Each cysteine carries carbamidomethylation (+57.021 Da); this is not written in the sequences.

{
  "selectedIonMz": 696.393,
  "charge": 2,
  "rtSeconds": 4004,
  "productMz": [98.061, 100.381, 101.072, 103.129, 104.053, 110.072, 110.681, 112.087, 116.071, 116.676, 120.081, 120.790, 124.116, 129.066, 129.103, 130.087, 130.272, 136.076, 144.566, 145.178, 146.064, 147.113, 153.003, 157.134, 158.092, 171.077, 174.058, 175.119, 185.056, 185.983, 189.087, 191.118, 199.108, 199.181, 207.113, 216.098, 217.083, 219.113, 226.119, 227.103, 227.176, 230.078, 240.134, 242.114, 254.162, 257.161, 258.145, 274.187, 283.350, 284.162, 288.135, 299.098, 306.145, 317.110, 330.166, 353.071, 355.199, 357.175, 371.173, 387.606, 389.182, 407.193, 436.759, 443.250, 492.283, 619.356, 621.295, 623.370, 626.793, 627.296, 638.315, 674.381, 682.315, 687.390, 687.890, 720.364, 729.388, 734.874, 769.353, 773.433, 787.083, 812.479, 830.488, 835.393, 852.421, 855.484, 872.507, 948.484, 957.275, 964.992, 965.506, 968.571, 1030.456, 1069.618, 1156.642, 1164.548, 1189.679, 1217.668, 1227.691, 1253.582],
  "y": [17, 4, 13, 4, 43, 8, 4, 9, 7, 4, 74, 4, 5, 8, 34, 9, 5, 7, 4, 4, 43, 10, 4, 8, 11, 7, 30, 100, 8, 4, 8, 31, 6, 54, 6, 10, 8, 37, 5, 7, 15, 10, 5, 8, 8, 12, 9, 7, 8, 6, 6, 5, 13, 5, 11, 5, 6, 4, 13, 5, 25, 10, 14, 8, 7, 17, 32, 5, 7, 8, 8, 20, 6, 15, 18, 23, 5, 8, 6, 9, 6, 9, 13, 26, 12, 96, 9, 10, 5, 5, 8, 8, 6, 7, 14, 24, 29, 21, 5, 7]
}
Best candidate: FASTIPRPFTVR, probability 0.99
Modified residues: none
Formula: C65H102N18O16
Explained intensity: 43%
Cleavages seen: 7 of 11
Organism: Dicentrarchus labrax
Precursor neutral mass: 1390.771 Da
Fragment annotation: 112.09 is immonium R-17, 120.08 is immonium F, 158.09 is y1-17, 175.12 is y1, 191.12 is a2, 219.11 is b2, 257.16 is y2-17, 274.19 is y2, 288.14 is b3-18, 306.15 is b3, 389.18 is b4-18, 407.19 is b4, 436.76 is y7^2, 619.36 is y5, 687.39 is precursor-18^2, 687.89 is precursor-18^2 iso1, 773.43 is b7, 855.48 is y7-17, 872.51 is y7, 968.57 is y8-17, 1069.62 is y9-17, 1156.64 is y10-17, 1189.68 is a11, 1217.67 is b11, 1227.69 is y11-17

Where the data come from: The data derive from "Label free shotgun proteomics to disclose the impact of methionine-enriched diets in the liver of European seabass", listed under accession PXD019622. The sample was prepared from Dicentrarchus labrax. Sample details: material: liver; time: 85 days of feeding. Proteolysis: trypsin. Data were collected on Q Exactive.